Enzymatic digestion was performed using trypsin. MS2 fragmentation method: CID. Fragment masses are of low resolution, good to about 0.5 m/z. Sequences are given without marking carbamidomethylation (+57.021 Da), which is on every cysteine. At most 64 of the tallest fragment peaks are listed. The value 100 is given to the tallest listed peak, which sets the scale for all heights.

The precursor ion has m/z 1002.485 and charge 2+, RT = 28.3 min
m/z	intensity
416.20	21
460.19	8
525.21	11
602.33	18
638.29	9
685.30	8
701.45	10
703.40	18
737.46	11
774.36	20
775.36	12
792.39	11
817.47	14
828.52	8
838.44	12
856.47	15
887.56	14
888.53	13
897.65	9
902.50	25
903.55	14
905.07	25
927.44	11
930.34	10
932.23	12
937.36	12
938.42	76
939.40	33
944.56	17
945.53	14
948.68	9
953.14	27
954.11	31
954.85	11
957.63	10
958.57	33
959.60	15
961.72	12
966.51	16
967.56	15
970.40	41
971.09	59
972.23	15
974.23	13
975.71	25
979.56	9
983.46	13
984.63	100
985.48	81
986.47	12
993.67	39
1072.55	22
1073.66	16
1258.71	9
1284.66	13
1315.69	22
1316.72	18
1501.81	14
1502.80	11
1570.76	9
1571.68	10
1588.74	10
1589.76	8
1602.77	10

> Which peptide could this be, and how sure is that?
QTTATGEGGEGLQATSVGPSR (confidence 99%)

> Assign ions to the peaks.
y_4 = 416.20, y_6 = 602.33, y_7 = 703.40, y_8 = 774.36, y_9 = 902.50, y_11 = 1072.55, y_13 = 1258.71, y_14 = 1315.69, y_16 = 1501.81, y_17 = 1602.77, y_20 2+ = 938.42, b_17 = 1588.74, b_14-NH3 = 1284.66, b_17-H2O = 1570.76, b_17-NH3 = 1571.68, p-H2O 2+ = 993.67, y_9 M+1 = 903.55, y_11 M+1 = 1073.66, y_14 M+1 = 1316.72, y_16 M+1 = 1502.80, b_17 M+1 = 1589.76